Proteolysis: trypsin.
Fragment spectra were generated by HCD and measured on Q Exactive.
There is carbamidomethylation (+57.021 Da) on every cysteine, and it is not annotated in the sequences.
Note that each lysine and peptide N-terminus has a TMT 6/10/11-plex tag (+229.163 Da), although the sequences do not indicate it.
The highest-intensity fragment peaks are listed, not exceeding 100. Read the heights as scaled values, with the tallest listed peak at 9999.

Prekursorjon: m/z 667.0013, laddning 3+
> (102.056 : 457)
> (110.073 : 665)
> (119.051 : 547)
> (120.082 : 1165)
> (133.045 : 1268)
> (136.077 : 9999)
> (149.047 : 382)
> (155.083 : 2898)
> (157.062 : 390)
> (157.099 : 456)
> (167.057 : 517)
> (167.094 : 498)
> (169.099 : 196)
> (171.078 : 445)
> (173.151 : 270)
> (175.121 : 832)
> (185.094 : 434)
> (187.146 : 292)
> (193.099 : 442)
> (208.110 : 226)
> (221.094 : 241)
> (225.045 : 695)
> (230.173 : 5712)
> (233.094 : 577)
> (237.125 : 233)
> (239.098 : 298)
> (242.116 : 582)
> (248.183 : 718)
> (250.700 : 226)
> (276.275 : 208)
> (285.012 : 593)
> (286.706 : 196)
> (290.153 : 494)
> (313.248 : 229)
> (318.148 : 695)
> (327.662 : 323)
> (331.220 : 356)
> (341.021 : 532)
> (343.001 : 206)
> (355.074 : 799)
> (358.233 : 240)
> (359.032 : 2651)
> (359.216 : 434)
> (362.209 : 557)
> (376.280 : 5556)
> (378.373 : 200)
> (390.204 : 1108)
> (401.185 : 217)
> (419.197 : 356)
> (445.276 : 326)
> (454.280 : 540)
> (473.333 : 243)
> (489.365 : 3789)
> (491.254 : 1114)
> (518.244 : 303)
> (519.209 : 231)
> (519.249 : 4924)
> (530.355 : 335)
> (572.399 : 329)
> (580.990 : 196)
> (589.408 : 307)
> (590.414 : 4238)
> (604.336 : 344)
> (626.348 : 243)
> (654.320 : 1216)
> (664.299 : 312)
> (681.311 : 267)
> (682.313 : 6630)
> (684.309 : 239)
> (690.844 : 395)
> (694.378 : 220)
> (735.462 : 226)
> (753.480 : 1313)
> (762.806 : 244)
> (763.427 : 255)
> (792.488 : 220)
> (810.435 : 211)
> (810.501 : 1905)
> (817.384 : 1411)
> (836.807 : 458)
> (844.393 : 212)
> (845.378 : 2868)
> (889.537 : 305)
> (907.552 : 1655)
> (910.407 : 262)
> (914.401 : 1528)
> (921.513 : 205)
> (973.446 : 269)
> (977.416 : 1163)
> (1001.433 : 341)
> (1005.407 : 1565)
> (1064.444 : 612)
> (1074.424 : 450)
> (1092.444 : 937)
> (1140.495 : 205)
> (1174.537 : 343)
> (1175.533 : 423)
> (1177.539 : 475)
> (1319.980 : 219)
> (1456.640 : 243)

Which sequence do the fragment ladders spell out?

The 3+ precursor ion, m/z 667.0013, has neutral mass 1997.982 Da.

From the C-terminus, the y series, with water plus one proton (19.018) as its origin:
y1 376.280: +357.262 = K(+229.16)
y2 489.365: +113.085 = L/I
y3 590.414: +101.049 = T
y4 753.480: +163.066 = Y
y5 810.501: +57.021 = G
y6 907.552: +97.051 = P
From the final y ion to the full peptide (MH+): 1091.44 = a gap, left open

b series, reading in from the N-terminus, initial value a proton (1.007):
b1 390.204: +389.197 = C(+57.02) with the terminal +229.16
b2 519.249: +129.045 = E
b3 682.313: +163.064 = Y
b4 845.378: +163.065 = Y
b5 1005.407: +160.029 = C(+57.02)
b6 1092.444: +87.037 = S

It matches CEYYCSPGYTLK, which is 1997.963 Da by calculation. Caveat: nothing in these steps tells L from I.

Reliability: 99%
Fragment annotation:
  376.280 y1
  489.365 y2
  590.414 y3
  753.480 y4
  810.501 y5
  907.552 y6
  454.280 y6^2+
  390.204 b1
  519.249 b2
  682.313 b3
  845.378 b4
  1005.407 b5
  1092.444 b6
  572.399 y3-18
  286.706 y3-18^2+
  735.462 y4-18
  792.488 y5-18
  889.537 y6-18
  445.276 y6-18^2+
  664.299 b3-18
  1074.424 b6-18
  362.209 a1
  491.254 a2
  654.320 a3
  817.384 a4
  977.416 a5
  1064.444 a6
  155.083 int(PG)
  157.099 int(SP-28)
  185.094 int(SP)
  193.099 int(GY-28)
  221.094 int(GY)
  242.116 int(SPG)
  318.148 int(PGY)
  419.197 int(PGYT)
  102.056 immonium E
  133.045 immonium C(cam)
  136.077 immonium Y
  230.173 cleaved tag